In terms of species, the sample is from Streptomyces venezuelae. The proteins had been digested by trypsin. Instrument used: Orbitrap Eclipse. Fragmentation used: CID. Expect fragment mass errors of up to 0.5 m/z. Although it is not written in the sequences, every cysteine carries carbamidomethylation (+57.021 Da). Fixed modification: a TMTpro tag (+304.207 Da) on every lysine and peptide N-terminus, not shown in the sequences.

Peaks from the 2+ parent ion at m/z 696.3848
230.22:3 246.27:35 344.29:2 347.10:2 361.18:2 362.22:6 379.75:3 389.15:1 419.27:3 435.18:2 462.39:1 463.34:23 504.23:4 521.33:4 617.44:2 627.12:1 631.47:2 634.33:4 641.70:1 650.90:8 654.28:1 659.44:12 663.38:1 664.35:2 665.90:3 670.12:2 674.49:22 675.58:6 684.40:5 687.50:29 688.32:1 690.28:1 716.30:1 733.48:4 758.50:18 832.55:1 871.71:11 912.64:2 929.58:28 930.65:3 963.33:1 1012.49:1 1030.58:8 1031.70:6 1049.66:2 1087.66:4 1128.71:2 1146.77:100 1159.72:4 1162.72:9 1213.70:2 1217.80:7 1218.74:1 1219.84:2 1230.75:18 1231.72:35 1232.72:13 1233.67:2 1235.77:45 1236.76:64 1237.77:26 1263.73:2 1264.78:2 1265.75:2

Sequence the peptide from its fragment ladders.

Converting the precursor at m/z 696.3848 (2+) to neutral mass gives 1390.755 Da.

The y series goes from the C-terminus, and its starting value is water plus a proton (19.018):
y2 246.27: +227.25 = tentatively A + R, or L/I + N, or Q + V, order unknown
y4 521.33: +275.06 = tentatively C(+57.02) + D, or F + Q, or M(+15.99) + Q, order unknown
y5 634.33: +113.00 = L/I
y6 733.48: +99.15 = V
y8 929.58: +196.10 = tentatively P + V, order unknown
y9 1030.58: +101.00 = T
From the last y ion up to MH+: 361.18 = G with the terminal +304.21

With a proton (1.007) as the starting point, the b ladder from the N-terminus reads:
b1 362.22: +361.21 = G with the terminal +304.21
b2 463.34: +101.12 = T
b4 659.44: +196.10 = tentatively P + V, order unknown
b5 758.50: +99.06 = V
b6 871.71: +113.21 = L/I
b7 1031.70: +159.99 = C(+57.02)
b8 1146.77: +115.07 = D
b9 1217.80: +71.03 = A
How far from the last b ion to MH+ minus water? 155.95 = R

Reading, N- to C-terminus: GT[gap 196.10]VLCDAR (unresolved stretches are given as masses). Read L as L or I.

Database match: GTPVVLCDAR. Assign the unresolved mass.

196.10: PV, 196.121 by calculation
Total: 1390.756 Da calculated, 1390.755 Da from the precursor.

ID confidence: very strong, 99%
Annotated peaks: 246.27 y2 | 362.22 b1 | 463.34 b2 | 504.23 y4-NH3 | 521.33 y4 | 631.47 a4 | 634.33 y5 | 659.44 b4 | 687.50 prec-H2O^2 | 733.48 y6 | 758.50 b5 | 871.71 b6 | 912.64 y8-NH3 | 929.58 y8 | 930.65 y8+i | 1030.58 y9 | 1031.70 b7 | 1128.71 b8-H2O | 1146.77 b8 | 1217.80 b9 | 1218.74 b9+i